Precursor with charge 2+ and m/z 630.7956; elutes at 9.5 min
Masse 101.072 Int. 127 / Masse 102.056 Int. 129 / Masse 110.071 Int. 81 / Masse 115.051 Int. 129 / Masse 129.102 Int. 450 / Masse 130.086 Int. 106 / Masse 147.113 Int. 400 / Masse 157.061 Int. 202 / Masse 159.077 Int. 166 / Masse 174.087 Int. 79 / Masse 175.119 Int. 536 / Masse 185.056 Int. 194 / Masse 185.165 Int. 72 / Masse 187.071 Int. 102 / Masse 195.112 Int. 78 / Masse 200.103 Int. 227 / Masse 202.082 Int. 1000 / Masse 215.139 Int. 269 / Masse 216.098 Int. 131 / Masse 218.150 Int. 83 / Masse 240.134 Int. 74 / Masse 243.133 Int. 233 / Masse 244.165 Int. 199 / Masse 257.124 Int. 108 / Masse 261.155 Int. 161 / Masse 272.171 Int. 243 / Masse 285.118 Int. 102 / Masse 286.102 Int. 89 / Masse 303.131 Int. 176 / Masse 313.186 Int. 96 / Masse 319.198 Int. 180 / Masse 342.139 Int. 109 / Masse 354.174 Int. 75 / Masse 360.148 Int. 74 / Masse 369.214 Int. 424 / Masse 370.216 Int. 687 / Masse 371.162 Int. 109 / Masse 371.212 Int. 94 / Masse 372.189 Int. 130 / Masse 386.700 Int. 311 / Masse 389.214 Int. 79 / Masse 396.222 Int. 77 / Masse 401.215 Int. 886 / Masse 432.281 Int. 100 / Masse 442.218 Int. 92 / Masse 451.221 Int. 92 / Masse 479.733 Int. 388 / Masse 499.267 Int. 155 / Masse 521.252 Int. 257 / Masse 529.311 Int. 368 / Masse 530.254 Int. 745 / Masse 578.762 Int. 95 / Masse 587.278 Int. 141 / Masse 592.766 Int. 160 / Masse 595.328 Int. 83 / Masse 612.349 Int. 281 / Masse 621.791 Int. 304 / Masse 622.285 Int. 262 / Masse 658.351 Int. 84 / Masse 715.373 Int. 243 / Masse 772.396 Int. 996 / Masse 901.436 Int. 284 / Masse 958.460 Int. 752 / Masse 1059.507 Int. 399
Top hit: SNTGEGGEKPER
Match confidence: confident
Could also be: n/a
PTMs: none; Chemical formula: C49H81N17O22; Monoisotopic mass: 1259.5742 Da; Taxon: Caenorhabditis elegans; Precursor neutral mass: 1259.577 Da; Stretches of unproven order: P10-E11
Explained peaks:
immonium E	102.056
internal-GG	115.051
internal-TG	159.077
a2+	174.087
y1+	175.119
b2-NH3+	185.056
internal-GE	187.071
b2+	202.082
internal-NT	216.098
b3-H2O+	285.118
b3-NH3+	286.102
b3+	303.131
b4-H2O+	342.139
b4+	360.148
internal-GGEK	372.189
y7++	386.700
y3+	401.215
y8-H2O++	442.218
y8++	451.221
y9++	479.733
y10-H2O++	521.252
y4+	529.311
y10++	530.254
y11-NH3++	578.762
y11++	587.278
prec-H2O++	621.791
prec-NH3++	622.285
y5+	658.351
y6+	715.373
y7+	772.396
y8+	901.436
y9+	958.460
y10+	1059.507

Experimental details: Species in the dataset: Caenorhabditis elegans and Homo sapiens. The digestion used trypsin. Spectra from Q Exactive HF, fragmentation method HCD.